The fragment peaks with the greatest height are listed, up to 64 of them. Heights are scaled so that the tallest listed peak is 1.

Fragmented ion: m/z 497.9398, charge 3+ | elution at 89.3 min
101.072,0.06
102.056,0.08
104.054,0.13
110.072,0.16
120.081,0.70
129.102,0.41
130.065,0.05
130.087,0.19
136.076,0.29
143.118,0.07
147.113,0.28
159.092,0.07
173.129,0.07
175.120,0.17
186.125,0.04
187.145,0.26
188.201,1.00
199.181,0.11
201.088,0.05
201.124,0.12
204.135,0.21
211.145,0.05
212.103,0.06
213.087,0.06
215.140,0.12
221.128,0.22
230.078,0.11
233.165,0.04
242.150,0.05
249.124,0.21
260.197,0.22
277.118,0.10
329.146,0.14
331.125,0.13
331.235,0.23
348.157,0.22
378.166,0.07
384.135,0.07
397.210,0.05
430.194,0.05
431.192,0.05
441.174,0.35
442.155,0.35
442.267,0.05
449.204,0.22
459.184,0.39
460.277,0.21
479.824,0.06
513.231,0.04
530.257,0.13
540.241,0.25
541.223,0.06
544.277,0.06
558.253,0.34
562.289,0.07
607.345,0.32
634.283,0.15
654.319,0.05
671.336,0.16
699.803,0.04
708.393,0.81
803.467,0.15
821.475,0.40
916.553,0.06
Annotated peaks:
mz,ion
147.113,y1
260.197,y2
331.235,y3
460.277,y4
607.345,y5
708.393,y6
821.475,y7
459.184,b4
558.253,b5
671.336,b6
129.102,y1-H2O
130.087,y1-NH3
442.267,y4-H2O
803.467,y7-H2O
916.553,y8-H2O
212.103,b2-H2O
213.087,b2-NH3
441.174,b4-H2O
442.155,b4-NH3
540.241,b5-H2O
541.223,b5-NH3
101.072,a1
431.192,a4
530.257,a5
187.145,int. LT-CO
201.088,int. EA
215.140,int. LT
221.128,int. TF-CO
230.078,int. ND
249.124,int. TF
277.118,int. FE
329.146,int. NDV
331.125,int. TND
348.157,int. FEA
378.166,int. TFE
430.194,int. TNDV
449.204,int. TFEA
102.056,immonium E
120.081,immonium F
Possible peptides:
* QTNDVLLTFEALK [high]
Mods: none; Theoretical neutral mass: 1490.7981 Da; Precursor mass error: -0.3 ppm; Share of listed intensity explained: 72%; Organism: Homo sapiens; Measured neutral mass: 1490.798 Da; Order taken from the database: Q1-D4

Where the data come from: Sample from Homo sapiens. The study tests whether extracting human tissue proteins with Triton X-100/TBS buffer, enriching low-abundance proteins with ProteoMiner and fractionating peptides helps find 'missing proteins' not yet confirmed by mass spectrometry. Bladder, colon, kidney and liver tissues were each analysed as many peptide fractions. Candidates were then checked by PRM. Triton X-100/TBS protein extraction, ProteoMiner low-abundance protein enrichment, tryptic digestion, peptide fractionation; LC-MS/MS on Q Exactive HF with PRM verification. Sample details: material: kidney tissue; method: LC-MS/MS, Q Exactive HF. enzyme=trypsin. Fragmentation = HCD.